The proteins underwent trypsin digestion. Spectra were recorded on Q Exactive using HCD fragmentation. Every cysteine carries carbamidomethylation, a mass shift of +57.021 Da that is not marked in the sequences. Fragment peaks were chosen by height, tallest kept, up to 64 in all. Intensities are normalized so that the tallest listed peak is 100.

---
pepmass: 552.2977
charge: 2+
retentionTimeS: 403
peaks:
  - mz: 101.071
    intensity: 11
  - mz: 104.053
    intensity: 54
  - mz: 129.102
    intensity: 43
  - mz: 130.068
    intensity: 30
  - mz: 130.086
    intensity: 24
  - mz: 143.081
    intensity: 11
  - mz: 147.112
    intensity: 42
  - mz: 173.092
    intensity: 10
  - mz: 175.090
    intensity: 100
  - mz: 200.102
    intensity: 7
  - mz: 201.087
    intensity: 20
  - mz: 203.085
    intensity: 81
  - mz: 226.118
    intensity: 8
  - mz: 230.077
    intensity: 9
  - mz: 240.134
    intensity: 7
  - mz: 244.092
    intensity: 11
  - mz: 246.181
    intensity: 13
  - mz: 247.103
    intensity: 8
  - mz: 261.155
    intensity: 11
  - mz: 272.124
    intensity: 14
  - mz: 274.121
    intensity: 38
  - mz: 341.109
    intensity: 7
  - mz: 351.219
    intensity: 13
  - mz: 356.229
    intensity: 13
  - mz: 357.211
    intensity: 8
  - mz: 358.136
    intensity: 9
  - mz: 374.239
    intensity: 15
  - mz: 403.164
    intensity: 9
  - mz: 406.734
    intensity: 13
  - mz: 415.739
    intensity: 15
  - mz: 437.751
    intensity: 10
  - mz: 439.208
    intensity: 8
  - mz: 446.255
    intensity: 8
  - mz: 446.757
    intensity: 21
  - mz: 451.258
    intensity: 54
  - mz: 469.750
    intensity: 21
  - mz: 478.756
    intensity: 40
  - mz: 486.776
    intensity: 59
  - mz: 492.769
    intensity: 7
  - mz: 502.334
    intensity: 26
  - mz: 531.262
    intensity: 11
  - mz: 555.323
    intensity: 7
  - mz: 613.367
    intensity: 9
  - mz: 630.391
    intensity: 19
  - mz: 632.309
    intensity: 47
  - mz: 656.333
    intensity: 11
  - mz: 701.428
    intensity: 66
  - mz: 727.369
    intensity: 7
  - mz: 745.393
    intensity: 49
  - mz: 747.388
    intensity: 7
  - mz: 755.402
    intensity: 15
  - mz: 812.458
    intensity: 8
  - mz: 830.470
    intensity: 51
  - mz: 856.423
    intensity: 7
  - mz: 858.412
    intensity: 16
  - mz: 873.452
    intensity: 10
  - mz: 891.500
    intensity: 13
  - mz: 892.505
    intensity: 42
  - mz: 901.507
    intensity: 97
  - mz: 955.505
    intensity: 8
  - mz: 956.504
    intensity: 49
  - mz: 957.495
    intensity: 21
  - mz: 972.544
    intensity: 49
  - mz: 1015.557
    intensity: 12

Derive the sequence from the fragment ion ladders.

The neutral mass of the precursor (m/z 552.2977, 2+) is 1102.581 Da.

Stepping through the y ions from the C-terminus, beginning from water plus a proton (19.018):
y1 147.112: +128.094 = K
y2 246.181: +99.069 = V
y3 374.239: +128.058 = Q
y4 502.334: +128.095 = K
y5 630.391: +128.057 = Q
y6 701.428: +71.037 = A
y7 830.470: +129.042 = E
y8 901.507: +71.037 = A
y9 972.544: +71.037 = A
Delta mass, final y ion to intact peptide (MH+): 131.04 = M

b ions, from the N-terminus, starting at a proton (1.007):
b2 203.085: +202.078 = a gap that fits A + M, or D + S, or T + T (order open)
b3 274.121: +71.036 = A
b4 403.164: +129.043 = E
b ion 858.412: +455.248 = a gap (residues unknown)
From the last b ion up to MH+ less water: 227.17 = a gap that fits K + V (order open)

Result: MAAEAQKQVK, 1102.580 Da (calculated).

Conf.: 99%
Assignments:
101.071 → imm. Q
104.053 → imm. M
129.102 → y1-H2O
130.086 → y1-NH3
143.081 → int AA
147.112 → y1
173.092 → int AE-CO
175.090 → a2
200.102 → int AQ
201.087 → int AE
203.085 → b2
246.181 → y2
272.124 → int AAE
274.121 → b3
351.219 → y6 2+
356.229 → y3-H2O
357.211 → y3-NH3
374.239 → y3
403.164 → b4
406.734 → y7-H2O 2+
415.739 → y7 2+
451.258 → y8 2+
486.776 → y9 2+
502.334 → y4
613.367 → y5-NH3
630.391 → y5
701.428 → y6
812.458 → y7-H2O
830.470 → y7
858.412 → b8
901.507 → y8
972.544 → y9